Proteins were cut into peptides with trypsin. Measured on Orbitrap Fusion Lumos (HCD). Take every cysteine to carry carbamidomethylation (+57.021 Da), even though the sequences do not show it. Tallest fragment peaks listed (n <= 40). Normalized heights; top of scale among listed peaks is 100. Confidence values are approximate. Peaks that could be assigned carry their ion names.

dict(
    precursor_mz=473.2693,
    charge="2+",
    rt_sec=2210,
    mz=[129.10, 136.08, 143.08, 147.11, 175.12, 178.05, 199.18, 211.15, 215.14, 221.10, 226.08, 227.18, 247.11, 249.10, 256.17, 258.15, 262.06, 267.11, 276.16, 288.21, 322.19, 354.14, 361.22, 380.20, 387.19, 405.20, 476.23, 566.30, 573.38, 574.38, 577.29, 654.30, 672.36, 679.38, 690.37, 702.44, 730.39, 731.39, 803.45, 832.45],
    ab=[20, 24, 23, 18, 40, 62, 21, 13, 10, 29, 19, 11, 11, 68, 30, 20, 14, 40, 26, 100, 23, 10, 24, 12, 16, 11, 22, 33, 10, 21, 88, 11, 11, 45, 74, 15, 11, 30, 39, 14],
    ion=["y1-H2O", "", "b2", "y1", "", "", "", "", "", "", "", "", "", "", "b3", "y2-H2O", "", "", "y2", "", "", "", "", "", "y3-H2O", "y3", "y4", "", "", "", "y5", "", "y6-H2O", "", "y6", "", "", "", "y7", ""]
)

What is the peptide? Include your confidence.
AALLTAQ[+0.9840]EK
Certainty: 99%

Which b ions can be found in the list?
b2 and b3.